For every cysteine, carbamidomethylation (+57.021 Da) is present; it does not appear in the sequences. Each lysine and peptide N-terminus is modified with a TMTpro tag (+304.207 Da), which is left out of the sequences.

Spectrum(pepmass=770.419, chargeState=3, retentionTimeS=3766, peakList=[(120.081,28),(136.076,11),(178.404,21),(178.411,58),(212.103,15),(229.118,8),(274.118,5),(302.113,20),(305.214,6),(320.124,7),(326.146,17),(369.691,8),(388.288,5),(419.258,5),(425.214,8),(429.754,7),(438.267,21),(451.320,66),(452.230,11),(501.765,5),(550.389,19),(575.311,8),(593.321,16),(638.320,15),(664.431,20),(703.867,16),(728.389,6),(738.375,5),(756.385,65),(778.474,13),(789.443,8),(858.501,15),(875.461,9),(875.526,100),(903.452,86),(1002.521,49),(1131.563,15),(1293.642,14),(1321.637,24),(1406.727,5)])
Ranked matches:
1. NSSYFVEW(+3.99)IPNNVK (confidence 90%)
Elemental formula: C94[13C]14H163N21[15N]4O30; Calculated mass: 2308.2349 Da; Share of listed intensity explained: 81%; Cleavages seen: 12 of 13; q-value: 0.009; Residues the ladder does not order: none
Identified fragments:
875.526,y5
903.452,b5
451.320,y1
756.385,b4
1002.521,b6
120.081,immonium F
1321.637,b8
438.267,y5++
664.431,y3
302.113,EW(+3.99)-H2O internal
550.389,y2
326.146,PNN internal
593.321,b3
858.501,y5-NH3
1131.563,b7
212.103,PN internal
1293.642,a8
778.474,y4
136.076,immonium Y
875.461,a5
229.118,VE internal
425.214,PNNV internal
575.311,b3-H2O
320.124,EW(+3.99) internal
429.754,y5-NH3++
305.214,intact tag
728.389,a4
419.258,b1
738.375,b4-H2O

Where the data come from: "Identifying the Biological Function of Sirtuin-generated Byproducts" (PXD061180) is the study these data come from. Derived from Homo sapiens. Recorded for this sample: strain: HCT116; material: cell lysate; extract: soluble fraction after 48-58 °C heat gradient; multiplexed treatments: water control, O-acetyl-ADP-ribose, ADP-ribose, nicotinamide, NAD, AMP (1 mM each). Proteins were cut into peptides with trypsin. The peptide ions were fragmented by HCD; the mass spectrometer was Orbitrap Fusion Lumos.